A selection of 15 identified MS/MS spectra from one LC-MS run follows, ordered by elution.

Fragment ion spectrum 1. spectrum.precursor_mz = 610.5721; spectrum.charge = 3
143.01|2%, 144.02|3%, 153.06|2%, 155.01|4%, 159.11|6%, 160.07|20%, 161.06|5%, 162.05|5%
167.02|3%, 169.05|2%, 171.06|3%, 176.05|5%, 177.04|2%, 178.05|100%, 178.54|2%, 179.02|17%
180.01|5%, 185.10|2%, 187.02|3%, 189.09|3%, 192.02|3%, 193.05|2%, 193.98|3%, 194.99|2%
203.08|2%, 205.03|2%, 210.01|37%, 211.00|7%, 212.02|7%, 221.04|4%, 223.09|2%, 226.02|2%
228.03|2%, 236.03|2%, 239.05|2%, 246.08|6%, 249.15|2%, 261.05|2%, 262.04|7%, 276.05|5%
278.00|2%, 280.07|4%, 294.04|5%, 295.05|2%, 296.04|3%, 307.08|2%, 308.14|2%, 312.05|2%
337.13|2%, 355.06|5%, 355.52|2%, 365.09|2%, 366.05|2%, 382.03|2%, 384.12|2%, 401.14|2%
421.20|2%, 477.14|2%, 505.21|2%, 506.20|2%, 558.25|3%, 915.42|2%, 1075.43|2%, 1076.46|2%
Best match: TGSTTFC[+57.0215]C[+57.0215]NQDHC[+57.0215]NK [90%]
Fragment ions:
m/z 246.08: b3
m/z 159.11: b2
m/z 558.25: y4
m/z 421.20: y3
m/z 228.03: b3-H2O
m/z 1075.43: y8
m/z 1076.46: y8 isotope

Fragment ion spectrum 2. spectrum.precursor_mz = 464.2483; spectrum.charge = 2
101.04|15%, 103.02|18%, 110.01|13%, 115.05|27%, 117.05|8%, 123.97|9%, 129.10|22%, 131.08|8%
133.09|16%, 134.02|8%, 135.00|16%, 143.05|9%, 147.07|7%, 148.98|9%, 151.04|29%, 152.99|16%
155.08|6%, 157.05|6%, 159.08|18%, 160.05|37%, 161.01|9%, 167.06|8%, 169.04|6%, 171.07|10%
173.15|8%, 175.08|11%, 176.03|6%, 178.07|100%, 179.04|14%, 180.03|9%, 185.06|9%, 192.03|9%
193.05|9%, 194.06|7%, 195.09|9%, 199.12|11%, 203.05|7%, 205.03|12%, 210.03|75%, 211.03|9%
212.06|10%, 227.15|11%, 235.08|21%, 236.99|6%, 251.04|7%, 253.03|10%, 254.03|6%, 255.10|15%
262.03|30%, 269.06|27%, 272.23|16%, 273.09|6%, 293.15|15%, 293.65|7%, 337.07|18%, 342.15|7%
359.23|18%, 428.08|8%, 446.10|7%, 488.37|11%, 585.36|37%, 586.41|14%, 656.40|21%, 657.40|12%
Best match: TGLAPESPR [90%]
Fragment ions:
m/z 585.36: y5
m/z 656.40: y6 or b7
m/z 159.08: b2
m/z 359.23: y3
m/z 272.23: y2 or b3
m/z 586.41: y5 isotope
m/z 488.37: y4
m/z 175.08: y1
m/z 131.08: a2
m/z 342.15: y3-NH3

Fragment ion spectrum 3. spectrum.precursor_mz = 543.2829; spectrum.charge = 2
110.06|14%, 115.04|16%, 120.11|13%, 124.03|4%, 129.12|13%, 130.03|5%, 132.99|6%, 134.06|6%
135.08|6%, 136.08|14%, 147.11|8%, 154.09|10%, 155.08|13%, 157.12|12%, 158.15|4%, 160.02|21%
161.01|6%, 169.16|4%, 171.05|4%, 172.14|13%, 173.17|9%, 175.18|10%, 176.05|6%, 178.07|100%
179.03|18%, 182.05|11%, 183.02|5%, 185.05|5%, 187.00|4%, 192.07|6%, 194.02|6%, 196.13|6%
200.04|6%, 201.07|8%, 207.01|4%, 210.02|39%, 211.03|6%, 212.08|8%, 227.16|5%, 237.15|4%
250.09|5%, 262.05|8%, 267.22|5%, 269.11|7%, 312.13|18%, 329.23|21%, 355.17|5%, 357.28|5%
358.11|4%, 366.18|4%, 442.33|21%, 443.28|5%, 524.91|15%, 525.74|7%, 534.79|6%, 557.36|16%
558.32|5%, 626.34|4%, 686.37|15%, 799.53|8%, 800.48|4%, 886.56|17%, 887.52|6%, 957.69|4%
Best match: QASLEDIPGR [99%]
Fragment ions:
m/z 442.33: y4
m/z 329.23: y3
m/z 312.13: y3-NH3
m/z 886.56: y8
m/z 557.36: y5
m/z 686.37: y6
m/z 172.14: a2
m/z 157.12: y1-H2O
m/z 182.05: b2-H2O
m/z 175.18: y1
m/z 799.53: y7
m/z 269.11: b3-H2O
m/z 200.04: b2
m/z 887.52: y8 isotope
m/z 443.28: y4 isotope
m/z 558.32: y5 isotope
m/z 626.34: b6-H2O
m/z 957.69: y9
m/z 800.48: y7 isotope

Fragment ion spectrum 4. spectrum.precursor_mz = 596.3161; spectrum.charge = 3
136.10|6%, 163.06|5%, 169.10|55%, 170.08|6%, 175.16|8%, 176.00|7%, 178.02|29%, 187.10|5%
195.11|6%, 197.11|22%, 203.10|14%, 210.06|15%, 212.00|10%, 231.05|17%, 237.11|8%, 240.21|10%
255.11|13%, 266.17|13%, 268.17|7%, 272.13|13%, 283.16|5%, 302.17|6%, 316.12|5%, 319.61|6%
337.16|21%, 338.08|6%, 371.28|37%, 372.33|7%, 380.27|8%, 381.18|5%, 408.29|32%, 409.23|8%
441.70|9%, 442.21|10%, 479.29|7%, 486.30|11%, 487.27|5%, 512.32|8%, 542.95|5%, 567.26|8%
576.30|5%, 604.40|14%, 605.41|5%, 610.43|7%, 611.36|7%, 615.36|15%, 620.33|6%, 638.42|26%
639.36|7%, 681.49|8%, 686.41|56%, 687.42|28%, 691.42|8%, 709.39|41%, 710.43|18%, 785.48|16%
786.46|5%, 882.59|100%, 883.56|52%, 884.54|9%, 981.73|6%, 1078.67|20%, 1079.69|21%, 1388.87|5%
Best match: TEAPPAAAPVPVAEDVPR [99%]
Fragment ions:
m/z 882.59: y8
m/z 686.41: y6
m/z 883.56: y8 isotope
m/z 709.39: b8
m/z 371.28: y3
m/z 687.42: y6 isotope
m/z 638.42: b7
m/z 1078.67: y10
m/z 710.43: b8 isotope
m/z 231.05: b2
m/z 785.48: y7
m/z 615.36: y5
m/z 203.10: a2
m/z 255.11: y2-NH3
m/z 272.13: y2
m/z 486.30: y4
m/z 441.70: y8 2+
m/z 175.16: y1
m/z 691.42: b8-H2O
m/z 567.26: b6
m/z 681.49: a8
m/z 639.36: b7 isotope
m/z 372.33: y3 isotope
m/z 620.33: b7-H2O
m/z 981.73: y9
m/z 302.17: b3
m/z 786.46: y7 isotope
m/z 487.27: y4 isotope
m/z 1388.87: y14

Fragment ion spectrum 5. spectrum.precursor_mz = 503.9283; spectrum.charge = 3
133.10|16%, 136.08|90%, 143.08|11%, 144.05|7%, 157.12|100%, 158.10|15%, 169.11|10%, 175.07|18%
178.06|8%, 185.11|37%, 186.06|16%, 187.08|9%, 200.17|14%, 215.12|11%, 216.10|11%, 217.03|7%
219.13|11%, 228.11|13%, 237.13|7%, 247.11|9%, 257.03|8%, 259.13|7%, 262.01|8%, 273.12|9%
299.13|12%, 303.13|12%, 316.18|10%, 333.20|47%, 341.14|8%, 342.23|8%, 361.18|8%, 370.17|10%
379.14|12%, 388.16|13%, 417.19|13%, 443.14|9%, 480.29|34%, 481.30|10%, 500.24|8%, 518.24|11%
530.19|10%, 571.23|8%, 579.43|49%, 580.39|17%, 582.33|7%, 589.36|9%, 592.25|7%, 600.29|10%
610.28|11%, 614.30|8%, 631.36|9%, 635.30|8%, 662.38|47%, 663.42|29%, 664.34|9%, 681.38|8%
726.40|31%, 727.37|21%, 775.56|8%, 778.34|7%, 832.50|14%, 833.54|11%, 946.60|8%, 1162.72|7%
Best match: AIVDTNGIM[+15.9949]VFGTR [99%]
Fragment ions:
m/z 157.12: a2 or y1-H2O
m/z 579.43: y5
m/z 333.20: y3
m/z 185.11: b2
m/z 480.29: y4
m/z 726.40: y6
m/z 175.07: y1
m/z 580.39: y5 isotope
m/z 316.18: y3-NH3
m/z 481.30: y4 isotope
m/z 589.36: b11 2+
m/z 500.24: b5
m/z 614.30: b6
m/z 259.13: y2-NH3

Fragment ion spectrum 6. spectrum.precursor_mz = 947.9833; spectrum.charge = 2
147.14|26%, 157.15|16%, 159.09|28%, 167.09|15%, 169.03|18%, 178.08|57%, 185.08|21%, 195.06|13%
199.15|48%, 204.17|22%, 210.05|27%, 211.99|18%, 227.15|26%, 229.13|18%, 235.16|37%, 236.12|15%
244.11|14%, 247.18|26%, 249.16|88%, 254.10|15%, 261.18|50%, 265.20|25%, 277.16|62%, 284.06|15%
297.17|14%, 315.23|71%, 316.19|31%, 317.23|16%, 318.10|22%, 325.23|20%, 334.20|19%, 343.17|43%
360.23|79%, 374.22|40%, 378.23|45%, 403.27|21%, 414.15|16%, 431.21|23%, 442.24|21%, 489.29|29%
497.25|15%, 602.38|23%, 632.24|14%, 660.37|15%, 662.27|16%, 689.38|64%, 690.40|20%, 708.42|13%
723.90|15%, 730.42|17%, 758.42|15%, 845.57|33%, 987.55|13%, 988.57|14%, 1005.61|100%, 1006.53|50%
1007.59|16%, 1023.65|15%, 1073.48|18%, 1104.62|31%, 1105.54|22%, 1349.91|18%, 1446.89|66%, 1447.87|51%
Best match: IYTAPSSAVC[+57.0215]GVSLDIGGK [99%]
Fragment ions:
m/z 1005.61: y10
m/z 249.16: a2
m/z 360.23: b3-H2O
m/z 1446.89: y15
m/z 689.38: y7
m/z 277.16: b2
m/z 1447.87: y15 isotope
m/z 261.18: y3
m/z 1006.53: y10 isotope
m/z 378.23: b3
m/z 374.22: y4
m/z 845.57: y9
m/z 1104.62: y11
m/z 489.29: y5
m/z 147.14: y1
m/z 602.38: y6
m/z 431.21: b4-H2O
m/z 1105.54: y11 isotope
m/z 204.17: y2
m/z 690.40: y7 isotope
m/z 723.90: y15 2+
m/z 244.11: y3-NH3
m/z 988.57: y10-NH3
m/z 987.55: y10-H2O

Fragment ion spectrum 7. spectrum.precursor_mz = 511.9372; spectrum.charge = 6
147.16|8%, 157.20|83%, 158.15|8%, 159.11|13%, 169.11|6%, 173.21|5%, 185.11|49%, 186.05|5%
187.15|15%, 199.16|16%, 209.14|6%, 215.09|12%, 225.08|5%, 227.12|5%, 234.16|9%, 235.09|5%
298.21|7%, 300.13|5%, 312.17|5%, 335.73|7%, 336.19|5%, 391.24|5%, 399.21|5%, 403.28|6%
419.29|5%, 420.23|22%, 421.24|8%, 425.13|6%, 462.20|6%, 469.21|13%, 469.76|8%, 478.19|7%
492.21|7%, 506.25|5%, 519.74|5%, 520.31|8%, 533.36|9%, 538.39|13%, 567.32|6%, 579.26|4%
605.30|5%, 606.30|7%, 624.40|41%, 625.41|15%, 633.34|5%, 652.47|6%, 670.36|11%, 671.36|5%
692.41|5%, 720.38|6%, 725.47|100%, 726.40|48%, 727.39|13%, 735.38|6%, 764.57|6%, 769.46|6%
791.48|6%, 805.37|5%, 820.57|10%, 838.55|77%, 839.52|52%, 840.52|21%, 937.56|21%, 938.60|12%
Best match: LLSHSLLVTLAC[+57.0215]HHPSDFTPAVHASLDK [90%]
Fragment ions:
m/z 937.56: y9
m/z 199.16: a2
m/z 469.21: y9 2+
m/z 538.39: b5
m/z 938.60: y9 isotope
m/z 670.36: y6
m/z 533.36: y5
m/z 147.16: y1
m/z 335.73: y6 2+
m/z 769.46: y7
m/z 764.57: b7
m/z 652.47: y6-H2O
m/z 671.36: y6 isotope

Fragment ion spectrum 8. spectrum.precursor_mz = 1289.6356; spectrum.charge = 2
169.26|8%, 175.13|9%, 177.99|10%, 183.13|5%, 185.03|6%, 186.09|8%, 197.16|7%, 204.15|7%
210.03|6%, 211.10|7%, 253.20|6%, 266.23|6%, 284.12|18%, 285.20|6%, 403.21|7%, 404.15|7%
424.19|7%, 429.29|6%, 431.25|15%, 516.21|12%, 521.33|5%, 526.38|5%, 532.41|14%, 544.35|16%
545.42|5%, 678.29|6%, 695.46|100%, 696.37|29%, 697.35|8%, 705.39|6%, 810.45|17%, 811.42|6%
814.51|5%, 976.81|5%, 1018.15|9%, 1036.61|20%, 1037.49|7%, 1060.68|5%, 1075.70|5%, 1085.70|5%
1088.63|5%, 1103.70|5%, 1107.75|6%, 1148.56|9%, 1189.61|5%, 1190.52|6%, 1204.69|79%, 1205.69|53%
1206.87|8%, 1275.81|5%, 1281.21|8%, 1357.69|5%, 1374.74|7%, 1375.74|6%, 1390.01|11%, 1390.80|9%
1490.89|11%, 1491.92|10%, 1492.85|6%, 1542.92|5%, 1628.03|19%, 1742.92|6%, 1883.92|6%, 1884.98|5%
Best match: SPVFLYEDHTGKPAPEDYPLFR [99%]
Fragment ions:
m/z 695.46: y5
m/z 1204.69: y10
m/z 1205.69: y10 isotope
m/z 696.37: y5 isotope
m/z 1036.61: y8
m/z 1628.03: y14
m/z 284.12: b3
m/z 810.45: y6
m/z 544.35: b5
m/z 431.25: b4
m/z 532.41: y4
m/z 1490.89: y13
m/z 1491.92: y13 isotope
m/z 1018.15: y17 2+
m/z 175.13: y1
m/z 403.21: a4
m/z 1037.49: y8 isotope
m/z 1374.74: b12
m/z 1107.75: y9
m/z 811.42: y6 isotope
m/z 1883.92: b17
m/z 1375.74: b12 isotope
m/z 1742.92: y15
m/z 266.23: b3-H2O
m/z 185.03: b2
m/z 1189.61: b10
m/z 526.38: b5-H2O
m/z 1884.98: b17 isotope
m/z 545.42: b5 isotope
m/z 814.51: y14 2+
m/z 1542.92: b14
m/z 1060.68: a9
m/z 1357.69: b12-NH3
m/z 1088.63: b9

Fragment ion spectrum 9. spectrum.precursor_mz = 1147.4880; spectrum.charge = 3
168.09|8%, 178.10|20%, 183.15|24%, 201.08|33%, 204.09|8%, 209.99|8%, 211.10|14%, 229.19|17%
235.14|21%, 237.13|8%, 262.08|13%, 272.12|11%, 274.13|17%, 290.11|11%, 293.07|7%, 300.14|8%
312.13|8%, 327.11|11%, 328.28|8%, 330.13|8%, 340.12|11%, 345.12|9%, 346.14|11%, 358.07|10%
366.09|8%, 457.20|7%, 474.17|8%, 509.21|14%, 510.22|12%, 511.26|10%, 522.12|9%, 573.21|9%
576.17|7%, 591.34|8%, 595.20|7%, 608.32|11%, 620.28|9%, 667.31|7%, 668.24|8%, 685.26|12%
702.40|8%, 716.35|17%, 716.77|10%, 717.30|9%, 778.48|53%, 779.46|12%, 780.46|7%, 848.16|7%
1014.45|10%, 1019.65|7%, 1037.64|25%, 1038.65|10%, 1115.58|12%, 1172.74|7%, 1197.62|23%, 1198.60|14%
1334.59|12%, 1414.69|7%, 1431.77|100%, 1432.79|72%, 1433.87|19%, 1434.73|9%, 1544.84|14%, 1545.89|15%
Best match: EVEC[+57.0215]TTYSEIC[+57.0215]TMEYIPHC[+57.0215]GSDGIVYGNR [90%]
Fragment ions:
m/z 1431.77: y13
m/z 1432.79: y13 isotope
m/z 778.48: y7
m/z 201.08: a2
m/z 1037.64: y10
m/z 1197.62: y11
m/z 716.35: y13 2+
m/z 229.19: b2
m/z 1545.89: y14 isotope
m/z 1544.84: y14
m/z 509.21: y4
m/z 211.10: b2-H2O
m/z 1198.60: y11 isotope
m/z 779.46: y7 isotope
m/z 1334.59: y12
m/z 346.14: y3
m/z 272.12: y2-NH3
m/z 340.12: b3-H2O
m/z 608.32: y5
m/z 358.07: b3
m/z 1038.65: y10 isotope
m/z 330.13: a3
m/z 702.40: b6-H2O
m/z 668.24: y12 2+
m/z 1414.69: y13-NH3
m/z 1019.65: y10-H2O

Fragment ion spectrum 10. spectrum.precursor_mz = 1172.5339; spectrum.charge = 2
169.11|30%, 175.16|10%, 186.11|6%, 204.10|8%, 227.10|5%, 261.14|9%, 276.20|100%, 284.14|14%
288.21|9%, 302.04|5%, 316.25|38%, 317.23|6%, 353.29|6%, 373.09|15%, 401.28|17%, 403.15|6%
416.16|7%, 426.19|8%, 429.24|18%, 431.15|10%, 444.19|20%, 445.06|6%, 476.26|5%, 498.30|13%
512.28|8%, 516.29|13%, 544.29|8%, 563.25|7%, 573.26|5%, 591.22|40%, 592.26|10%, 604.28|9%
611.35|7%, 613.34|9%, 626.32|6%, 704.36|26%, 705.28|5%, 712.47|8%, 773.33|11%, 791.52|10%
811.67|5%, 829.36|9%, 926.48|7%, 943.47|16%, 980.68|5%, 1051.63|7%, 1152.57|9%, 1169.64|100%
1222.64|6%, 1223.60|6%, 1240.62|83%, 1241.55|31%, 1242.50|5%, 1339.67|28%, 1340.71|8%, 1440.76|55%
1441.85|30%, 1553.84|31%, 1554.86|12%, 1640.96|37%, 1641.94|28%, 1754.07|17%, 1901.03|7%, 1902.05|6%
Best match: C[+57.0215]DPAFLSITVAPENYMGSDTR [99%]
Fragment ions:
m/z 1169.64: y10
m/z 276.20: b2 or y2
m/z 1240.62: y11
m/z 1440.76: y13
m/z 591.22: b5
m/z 1640.96: y15
m/z 1241.55: y11 isotope
m/z 1553.84: y14
m/z 1441.85: y13 isotope
m/z 1641.94: y15 isotope
m/z 1339.67: y12
m/z 704.36: b6
m/z 444.19: b4
m/z 1754.07: y16
m/z 943.47: y8
m/z 373.09: b3
m/z 1554.86: y14 isotope
m/z 773.33: b7-H2O
m/z 175.16: y1
m/z 791.52: b7
m/z 592.26: b5 isotope
m/z 1152.57: y10-NH3
m/z 829.36: y7
m/z 1340.71: y12 isotope
m/z 426.19: b4-H2O
m/z 926.48: y8-NH3
m/z 563.25: a5
m/z 1901.03: y17
m/z 416.16: a4
m/z 1902.05: y17 isotope
m/z 1222.64: y11-H2O
m/z 445.06: b4 isotope
m/z 705.28: b6 isotope
m/z 573.26: b5-H2O

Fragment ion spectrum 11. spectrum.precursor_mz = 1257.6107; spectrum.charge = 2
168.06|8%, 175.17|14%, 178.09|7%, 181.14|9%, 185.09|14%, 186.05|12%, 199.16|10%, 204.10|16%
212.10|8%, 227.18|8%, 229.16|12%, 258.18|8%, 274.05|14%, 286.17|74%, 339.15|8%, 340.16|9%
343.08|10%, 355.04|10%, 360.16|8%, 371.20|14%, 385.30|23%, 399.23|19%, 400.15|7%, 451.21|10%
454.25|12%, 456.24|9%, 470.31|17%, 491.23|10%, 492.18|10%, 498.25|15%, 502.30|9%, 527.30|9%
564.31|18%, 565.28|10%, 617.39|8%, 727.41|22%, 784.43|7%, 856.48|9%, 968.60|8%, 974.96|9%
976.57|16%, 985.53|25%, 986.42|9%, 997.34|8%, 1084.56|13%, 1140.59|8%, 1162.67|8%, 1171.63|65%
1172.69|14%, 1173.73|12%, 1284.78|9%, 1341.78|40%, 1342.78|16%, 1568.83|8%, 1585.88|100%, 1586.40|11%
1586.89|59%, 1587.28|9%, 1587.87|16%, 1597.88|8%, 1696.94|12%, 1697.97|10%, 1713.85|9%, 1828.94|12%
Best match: IGDLVSTDQPFGLSVEEYGFQGR [99%]
Fragment ions:
m/z 1585.88: y14
m/z 286.17: b3
m/z 1171.63: y10
m/z 1341.78: y12
m/z 985.53: y8
m/z 727.41: y6
m/z 399.23: b4
m/z 564.31: y5
m/z 470.31: a5
m/z 1342.78: y12 isotope
m/z 498.25: b5
m/z 1172.69: y10 isotope
m/z 371.20: a4
m/z 175.17: y1
m/z 1084.56: y9
m/z 1696.94: y15-NH3
m/z 1828.94: y16
m/z 1697.97: y15-NH3 isotope
m/z 986.42: y8 isotope
m/z 1284.78: y11
m/z 856.48: y7
m/z 1713.85: y15
m/z 1568.83: y14-NH3
m/z 360.16: y3
m/z 258.18: a3

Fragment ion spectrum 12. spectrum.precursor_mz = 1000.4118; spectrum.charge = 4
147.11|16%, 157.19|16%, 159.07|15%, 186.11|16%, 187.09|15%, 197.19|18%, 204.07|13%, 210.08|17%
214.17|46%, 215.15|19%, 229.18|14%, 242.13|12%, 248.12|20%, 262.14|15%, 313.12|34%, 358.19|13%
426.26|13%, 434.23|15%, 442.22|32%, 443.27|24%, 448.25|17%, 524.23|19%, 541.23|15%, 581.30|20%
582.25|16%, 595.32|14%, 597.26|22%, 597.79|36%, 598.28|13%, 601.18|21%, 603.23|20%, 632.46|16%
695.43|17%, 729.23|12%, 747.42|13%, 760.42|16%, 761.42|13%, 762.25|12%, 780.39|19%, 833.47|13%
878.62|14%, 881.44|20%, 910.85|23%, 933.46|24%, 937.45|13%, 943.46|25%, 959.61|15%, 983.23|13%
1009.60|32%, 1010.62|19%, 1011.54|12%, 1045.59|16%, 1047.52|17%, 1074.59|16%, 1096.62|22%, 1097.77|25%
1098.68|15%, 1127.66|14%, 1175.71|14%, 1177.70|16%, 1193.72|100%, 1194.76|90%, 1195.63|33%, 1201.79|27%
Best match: VNVEVSAEDMLTC[+57.0215]C[+57.0215]GSEC[+57.0215]GDGC[+57.0215]NGGFPSGAWNFWTK [90%]
Fragment ions:
m/z 1193.72: y10
m/z 1194.76: y10 isotope
m/z 214.17: b2
m/z 597.79: y10 2+
m/z 313.12: b3
m/z 1009.60: y8
m/z 442.22: b4
m/z 943.46: b9
m/z 1096.62: y9
m/z 881.44: y6
m/z 248.12: y2
m/z 581.30: y4
m/z 1010.62: y8 isotope
m/z 695.43: y5
m/z 147.11: y1
m/z 1074.59: b10
m/z 186.11: a2
m/z 159.07: imm W
m/z 434.23: y3
m/z 541.23: b5

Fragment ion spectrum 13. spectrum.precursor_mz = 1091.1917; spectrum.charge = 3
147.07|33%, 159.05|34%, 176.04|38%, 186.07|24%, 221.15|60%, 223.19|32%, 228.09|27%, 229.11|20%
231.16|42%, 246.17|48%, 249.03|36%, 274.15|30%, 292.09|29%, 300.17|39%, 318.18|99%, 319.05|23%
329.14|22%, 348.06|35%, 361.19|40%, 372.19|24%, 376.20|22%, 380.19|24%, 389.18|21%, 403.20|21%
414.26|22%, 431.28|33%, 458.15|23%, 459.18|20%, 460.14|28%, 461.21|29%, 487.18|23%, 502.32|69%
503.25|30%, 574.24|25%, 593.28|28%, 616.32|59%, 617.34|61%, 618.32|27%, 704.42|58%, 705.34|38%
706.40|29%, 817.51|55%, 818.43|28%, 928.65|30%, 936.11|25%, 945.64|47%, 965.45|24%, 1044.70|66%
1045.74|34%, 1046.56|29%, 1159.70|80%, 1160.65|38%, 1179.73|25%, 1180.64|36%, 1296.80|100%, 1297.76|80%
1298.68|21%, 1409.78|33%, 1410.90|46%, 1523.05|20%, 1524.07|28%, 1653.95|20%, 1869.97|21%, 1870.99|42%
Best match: FTSASYQEGGNFISEMIIHDVQLSDAGQVK [99%]
Fragment ions:
m/z 1296.80: y12
m/z 318.18: b3-H2O
m/z 1297.76: y12 isotope
m/z 1159.70: y11
m/z 502.32: y5
m/z 1044.70: y10
m/z 617.34: y6
m/z 221.15: a2
m/z 704.42: y7
m/z 817.51: y8
m/z 246.17: y2
m/z 945.64: y9
m/z 231.16: b2-H2O
m/z 1160.65: y11 isotope
m/z 249.03: b2
m/z 1045.74: y10 isotope
m/z 431.28: y4
m/z 147.07: y1
m/z 1409.78: y13
m/z 503.25: y5 isotope
m/z 928.65: y9-NH3
m/z 818.43: y8 isotope
m/z 228.09: y2-H2O
m/z 618.32: y6 isotope
m/z 1179.73: y22 2+
m/z 414.26: y4-NH3
m/z 389.18: b4-H2O
m/z 1869.97: y17
m/z 1653.95: y15
m/z 1523.05: y14

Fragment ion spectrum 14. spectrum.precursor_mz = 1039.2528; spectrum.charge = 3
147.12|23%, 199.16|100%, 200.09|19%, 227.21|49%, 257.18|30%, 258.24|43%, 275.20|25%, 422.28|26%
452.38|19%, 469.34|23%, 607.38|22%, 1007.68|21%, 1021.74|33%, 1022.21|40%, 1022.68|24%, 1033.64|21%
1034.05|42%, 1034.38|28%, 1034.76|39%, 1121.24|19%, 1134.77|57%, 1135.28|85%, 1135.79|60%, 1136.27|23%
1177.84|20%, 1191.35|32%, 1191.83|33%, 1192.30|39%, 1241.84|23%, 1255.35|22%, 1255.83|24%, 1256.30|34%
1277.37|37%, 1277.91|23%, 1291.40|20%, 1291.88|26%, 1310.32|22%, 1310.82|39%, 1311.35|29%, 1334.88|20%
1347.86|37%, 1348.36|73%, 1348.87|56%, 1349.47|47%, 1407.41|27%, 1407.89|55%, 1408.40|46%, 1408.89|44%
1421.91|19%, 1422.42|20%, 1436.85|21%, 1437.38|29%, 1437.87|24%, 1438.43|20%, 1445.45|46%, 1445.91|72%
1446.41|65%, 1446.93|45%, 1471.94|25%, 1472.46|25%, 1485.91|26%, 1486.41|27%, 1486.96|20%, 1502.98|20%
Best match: LLGNVLVVVLARRFGGEFTPELQANFQK [90%]
Fragment ions:
m/z 199.16: a2
m/z 1134.77: b21 2+
m/z 227.21: b2
m/z 1445.45: y26 2+
m/z 1347.86: b25 2+
m/z 1021.74: b19 2+
m/z 1191.35: b22 2+
m/z 257.18: y2-H2O
m/z 422.28: y3
m/z 275.20: y2
m/z 469.34: a5
m/z 147.12: y1
m/z 607.38: y5
m/z 1310.32: y23 2+
m/z 1255.35: b23 2+
m/z 1033.64: parent-H2O 3+

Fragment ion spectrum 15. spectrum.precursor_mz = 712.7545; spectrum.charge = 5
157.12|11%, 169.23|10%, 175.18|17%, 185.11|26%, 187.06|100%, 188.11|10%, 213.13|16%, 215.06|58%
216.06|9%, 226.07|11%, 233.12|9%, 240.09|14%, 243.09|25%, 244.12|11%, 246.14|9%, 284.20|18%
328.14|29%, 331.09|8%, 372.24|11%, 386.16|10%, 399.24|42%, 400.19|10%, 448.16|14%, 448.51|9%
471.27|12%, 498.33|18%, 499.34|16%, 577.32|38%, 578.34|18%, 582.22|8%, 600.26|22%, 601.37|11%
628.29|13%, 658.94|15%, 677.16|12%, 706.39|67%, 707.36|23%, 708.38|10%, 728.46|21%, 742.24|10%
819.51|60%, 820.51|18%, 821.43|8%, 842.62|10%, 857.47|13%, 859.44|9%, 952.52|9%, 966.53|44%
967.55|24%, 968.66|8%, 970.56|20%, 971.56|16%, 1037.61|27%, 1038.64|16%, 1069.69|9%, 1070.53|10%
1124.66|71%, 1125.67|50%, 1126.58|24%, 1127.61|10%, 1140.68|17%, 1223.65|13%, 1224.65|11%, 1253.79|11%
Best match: DVLAVIEKPTGSEQPAGC[+57.0215]LENQVSAFLEEIC[+57.0215]R [90%]
Fragment ions:
m/z 187.06: a2
m/z 1124.66: y9
m/z 706.39: y5
m/z 819.51: y6
m/z 215.06: b2
m/z 1125.67: y9 isotope
m/z 966.53: y7
m/z 399.24: b4
m/z 577.32: y4
m/z 328.14: b3
m/z 1037.61: y8
m/z 967.55: y7 isotope
m/z 707.36: y5 isotope
m/z 498.33: b5
m/z 820.51: y6 isotope
m/z 578.34: y4 isotope
m/z 175.18: y1
m/z 1038.64: y8 isotope
m/z 448.16: y3
m/z 1223.65: y10
m/z 157.12: y1-H2O
m/z 1224.65: y10 isotope
m/z 400.19: b4 isotope

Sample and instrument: Digest: trypsin. Fragmentation technique: HCD. Fragment tolerance: 0.5 m/z.